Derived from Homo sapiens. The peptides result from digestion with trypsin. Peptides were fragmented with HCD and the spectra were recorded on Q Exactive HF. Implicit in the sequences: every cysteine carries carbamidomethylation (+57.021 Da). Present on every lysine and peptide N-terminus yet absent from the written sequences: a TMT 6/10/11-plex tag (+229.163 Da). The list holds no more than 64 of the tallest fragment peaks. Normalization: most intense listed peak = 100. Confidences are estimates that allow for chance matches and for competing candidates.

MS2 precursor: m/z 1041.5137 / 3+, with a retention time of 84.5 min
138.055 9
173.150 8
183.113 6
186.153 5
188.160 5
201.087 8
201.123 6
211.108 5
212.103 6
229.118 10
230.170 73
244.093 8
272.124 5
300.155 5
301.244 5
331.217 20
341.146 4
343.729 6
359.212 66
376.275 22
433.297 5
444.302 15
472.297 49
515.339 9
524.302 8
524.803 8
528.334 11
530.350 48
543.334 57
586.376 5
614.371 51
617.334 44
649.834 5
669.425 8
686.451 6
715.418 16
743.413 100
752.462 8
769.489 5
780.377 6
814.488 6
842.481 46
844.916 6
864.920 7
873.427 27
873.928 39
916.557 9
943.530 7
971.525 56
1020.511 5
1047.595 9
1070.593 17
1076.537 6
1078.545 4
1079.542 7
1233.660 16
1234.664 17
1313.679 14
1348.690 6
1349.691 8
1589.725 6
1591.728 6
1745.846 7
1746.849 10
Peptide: ELAAEVEVQDGPNEDGEM[+15.9949]FMRPGK (prob. 0.60); ELAAEVEVQDGPNEDGEMFM[+15.9949]RPGK (prob. 0.40)
Localization is not certain.
Organism: Homo sapiens | Precursor neutral mass: 3121.519 Da
Marked peaks, assuming the first: 743.413 -> b5 | 230.170 -> intact tag | 359.212 -> b1 | 543.334 -> b3 | 971.525 -> b7 | 614.371 -> b4 | 472.297 -> b2 | 530.350 -> y3 | 842.481 -> b6 | 376.275 -> y1 | 331.217 -> a1 | 1234.664 -> y9-CH4SO M+1 | 1070.593 -> b8 | 1233.660 -> y9-CH4SO | 715.418 -> a5 | 444.302 -> a2 | 1313.679 -> b10 | 229.118 -> int(EV) | 1746.849 -> y14-CH4SO M+1 | 515.339 -> a3 | 1047.595 -> y7-CH4SO | 669.425 -> y4-NH3 | 1349.691 -> y10-CH4SO M+1 | 201.087 -> int(AE) | 244.093 -> int(QD) | 1745.846 -> y14-CH4SO | 943.530 -> a7 | 201.123 -> int(EV-CO) | 814.488 -> a6 | 1348.690 -> y10-CH4SO | 212.103 -> int(PN) | 343.729 -> y4++ | 686.451 -> y4 | 272.124 -> int(AAE) | 433.297 -> y2 | 300.155 -> int(AEV) | 586.376 -> a4 | 211.108 -> int(EV-H2O) | 341.146 -> int(PNE)